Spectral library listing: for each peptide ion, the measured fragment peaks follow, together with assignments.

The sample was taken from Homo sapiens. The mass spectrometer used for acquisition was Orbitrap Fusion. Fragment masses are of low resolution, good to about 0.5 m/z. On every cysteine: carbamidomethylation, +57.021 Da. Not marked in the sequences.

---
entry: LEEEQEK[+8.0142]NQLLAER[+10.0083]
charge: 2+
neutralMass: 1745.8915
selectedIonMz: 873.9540
ms2:
  155.15: 249
  159.10: 246
  185.16: 771  # y1
  187.07: 186
  215.09: 370  # a2
  226.15: 224
  231.09: 178
  240.05: 180
  241.06: 178
  243.11: 484  # b2
  244.14: 267
  258.03: 313
  259.02: 331
  268.19: 191
  314.17: 259  # y2
  356.22: 185
  372.13: 260  # b3
  385.21: 650  # y3
  387.11: 214
  473.22: 221  # a4
  498.25: 468  # y4
  501.16: 200  # b4
  611.30: 417  # y5
  615.18: 381
  624.08: 215  # y10^2
  629.44: 269
  636.42: 193
  646.45: 179
  679.43: 283  # y11-H2O^2
  688.50: 332  # y11^2
  708.21: 245
  739.31: 428  # y6
  740.44: 193  # y6+i
  743.92: 357
  753.03: 696  # y12^2
  758.32: 245  # b6
  777.51: 179
  785.99: 201
  792.27: 182
  807.50: 248
  817.49: 306  # y13^2
  839.51: 192
  841.71: 301
  853.43: 919  # y7
  854.43: 250  # y7+i
  855.39: 379
  856.42: 451
  857.53: 236
  864.50: 765
  865.49: 999
  965.38: 179
  989.49: 629  # y8
  990.50: 401  # y8+i
  1100.52: 210  # y9-H2O
  1118.55: 538  # y9
  1119.53: 397  # y9+i
  1122.50: 194
  1229.49: 231
  1237.45: 277
  1246.64: 518  # y10
  1247.57: 240  # y10+i
  1375.61: 179  # y11
  1400.57: 188
  1504.65: 242  # y12
Certainty: high, 99%

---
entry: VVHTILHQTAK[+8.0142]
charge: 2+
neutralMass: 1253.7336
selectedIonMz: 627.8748
ms2:
  129.09: 161
  136.09: 100
  137.13: 999  # y1-H2O
  155.00: 237  # y1
  171.15: 203  # a2
  185.03: 103
  226.13: 122  # y2
  234.11: 145
  239.11: 151
  248.10: 169
  252.14: 250
  266.10: 84
  272.08: 168
  318.07: 87
  327.19: 139  # y3
  336.21: 281  # b3
  337.28: 80
  379.22: 134
  407.25: 170
  416.24: 83
  419.22: 87  # b4-H2O
  437.20: 203  # b4
  438.18: 106
  442.56: 86
  455.21: 103  # y4
  456.31: 79
  458.23: 129
  465.16: 120
  506.37: 103
  519.87: 627  # y9-H2O^2
  528.91: 452  # y9^2
  533.25: 102
  550.43: 80  # b5
  551.54: 156
  552.33: 152
  556.30: 85
  561.19: 113
  570.34: 96
  571.24: 99
  574.30: 93  # y5-H2O
  578.43: 154  # y10^2
  579.23: 146
  592.25: 187  # y5
  593.28: 136
  595.29: 88
  596.23: 170
  602.18: 140
  605.58: 108
  619.09: 218  # precursor-H2O^2
  651.77: 84
  663.37: 86  # b6
  691.57: 85
  705.41: 170  # y6
  745.36: 110
  800.46: 82  # b7
  818.48: 209  # y7
  819.47: 98  # y7+i
  859.37: 149
  884.38: 79
  919.52: 353  # y8
  920.49: 180  # y8+i
  988.37: 375
  1056.47: 125  # y9
  1119.39: 323
Certainty: high, 99%

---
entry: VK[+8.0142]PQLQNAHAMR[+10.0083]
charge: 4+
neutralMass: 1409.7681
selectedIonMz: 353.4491
ms2:
  129.07: 287
  130.10: 114
  136.06: 406
  137.13: 999
  155.08: 92
  156.03: 127
  157.10: 120
  158.02: 112
  167.03: 148
  175.11: 183
  181.07: 169
  185.11: 554  # y1
  196.16: 115
  197.16: 249
  198.09: 213
  201.14: 124
  209.11: 246
  216.13: 160
  225.15: 137
  226.09: 493
  227.11: 107
  234.17: 183
  235.10: 274
  242.11: 104
  252.13: 93
  253.09: 122
  254.07: 143
  262.45: 364
  271.08: 185
  278.08: 92
  280.18: 104
  287.15: 116
  294.14: 103
  298.15: 166  # y2-H2O or y5^2
  303.18: 125
  313.14: 143
  316.17: 220  # y2
  322.04: 95
  339.22: 118
  345.20: 85
  347.02: 106
  356.20: 87
  372.96: 122
  376.21: 88
  384.26: 97
  386.31: 105
  387.17: 663  # y3
  388.20: 98  # y3+i
  389.18: 98
  390.18: 126
  391.19: 101
  397.13: 89
  410.50: 238
  411.32: 106
  434.16: 95
  444.20: 85  # b8^2 or b4-NH3
  506.22: 97  # y4-H2O
  524.20: 422  # y4
  525.25: 118  # y4+i
  595.25: 193  # y5
  709.28: 243  # y6
  820.29: 95
  837.38: 151  # y7
  950.46: 148  # y8
Certainty: high, 99%